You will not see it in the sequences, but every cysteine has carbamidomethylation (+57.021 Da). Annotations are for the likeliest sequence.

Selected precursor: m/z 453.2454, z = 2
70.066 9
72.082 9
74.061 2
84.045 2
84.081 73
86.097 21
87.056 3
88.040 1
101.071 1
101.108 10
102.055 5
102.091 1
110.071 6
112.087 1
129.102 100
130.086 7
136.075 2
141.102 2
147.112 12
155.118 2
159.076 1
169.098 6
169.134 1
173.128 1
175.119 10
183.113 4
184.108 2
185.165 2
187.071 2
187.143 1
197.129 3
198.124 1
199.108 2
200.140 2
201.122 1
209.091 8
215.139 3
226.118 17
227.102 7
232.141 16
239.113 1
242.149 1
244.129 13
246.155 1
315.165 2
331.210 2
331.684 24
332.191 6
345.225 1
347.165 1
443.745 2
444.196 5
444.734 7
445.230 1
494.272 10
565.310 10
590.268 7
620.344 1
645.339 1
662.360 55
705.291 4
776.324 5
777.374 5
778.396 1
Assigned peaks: {"175.119": "y1 +R", "232.141": "y2 +G", "331.210": "y3 +V", "494.272": "y4 +Y", "565.310": "y5 +A", "662.360": "y6 +P", "331.684": "y6++", "244.129": "b2 +KD", "645.339": "y6-NH3", "226.118": "b2-H2O", "227.102": "b2-NH3", "101.108": "a1", "444.734": "precursor-NH3++", "70.066": "imm(P)", "72.082": "imm(V)", "84.081": "imm(K-NH3)", "88.040": "imm(D)", "112.087": "imm(R-NH3)", "136.075": "imm(Y)"}
First choice: KDPAYVGR, 99%
Modifications: none
Mass error: -0.5 ppm
Explained intensity: 53%
Backbone bonds with an ion: 6 of 7
Residues the ladder does not order: K1-D2

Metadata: The protease used was trypsin.